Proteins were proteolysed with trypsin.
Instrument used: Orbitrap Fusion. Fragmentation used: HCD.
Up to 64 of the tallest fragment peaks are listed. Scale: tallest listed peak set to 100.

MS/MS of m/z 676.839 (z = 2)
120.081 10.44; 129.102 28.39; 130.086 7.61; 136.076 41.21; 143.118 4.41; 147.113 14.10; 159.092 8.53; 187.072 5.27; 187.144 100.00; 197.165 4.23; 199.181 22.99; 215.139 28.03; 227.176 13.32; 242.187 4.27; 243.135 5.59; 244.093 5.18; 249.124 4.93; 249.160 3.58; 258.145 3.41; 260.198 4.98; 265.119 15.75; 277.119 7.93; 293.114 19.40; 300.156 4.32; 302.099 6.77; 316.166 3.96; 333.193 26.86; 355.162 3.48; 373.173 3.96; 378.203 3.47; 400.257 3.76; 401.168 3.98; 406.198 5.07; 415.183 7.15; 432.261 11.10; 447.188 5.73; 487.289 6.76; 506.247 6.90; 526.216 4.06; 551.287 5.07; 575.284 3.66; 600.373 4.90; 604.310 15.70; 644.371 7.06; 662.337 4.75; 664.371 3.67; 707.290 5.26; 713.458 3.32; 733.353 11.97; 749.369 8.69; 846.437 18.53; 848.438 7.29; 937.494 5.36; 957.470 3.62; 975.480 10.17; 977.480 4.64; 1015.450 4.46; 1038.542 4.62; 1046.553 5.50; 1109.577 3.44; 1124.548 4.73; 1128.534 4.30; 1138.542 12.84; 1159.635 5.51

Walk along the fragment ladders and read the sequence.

The uncharged mass of the precursor at m/z 676.839 (2+) is 1351.663 Da.

y ladder as read from the C-terminus, with water plus a proton (19.018) as the base:
y1 147.113: +128.095 = K
y2 333.193: +186.080 = W
y3 432.261: +99.068 = V
y5 604.310: +172.049 = possibly D + G
y6 733.353: +129.043 = E
y7 846.437: +113.084 = L/I
y8 975.480: +129.043 = E
y9 1138.542: +163.062 = Y
MH+ - last y ion: 214.13 = possibly L/I + T

b ladder, starting at 1.007 for a proton, read from the N-terminus:
b2 215.139: +214.132 = possibly L/I + T
b3 378.203: +163.064 = Y
b 749.369: +371.166 = a gap that this step does not resolve

Putting the steps together: [gap 214.132]YELE[gap 172.049]VWK. This is not a full sequence. Mass does not tell L from I, so L stands for either.

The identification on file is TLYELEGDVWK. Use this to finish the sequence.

Gap 214.132 -> TL (214.132)
Gap 172.049 -> GD (172.048)
Whole peptide: calculated 1351.666 Da, measured 1351.663.

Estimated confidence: 0.99
Peak labels:
147.11 y1
333.19 y2
432.26 y3
604.31 y5
733.35 y6
846.44 y7
975.48 y8
1138.54 y9
215.14 b2
378.20 b3
749.37 b6
129.10 y1-H2O
130.09 y1-NH3
316.17 y2-NH3
957.47 y8-H2O
187.14 a2
187.07 EG internal
243.14 EL internal
265.12 YE-CO internal
293.11 YE internal
300.16 LEG internal
302.10 EGD internal
401.17 EGDV internal
406.20 LYE internal
415.18 LEGD internal
136.08 Y immonium
159.09 W immonium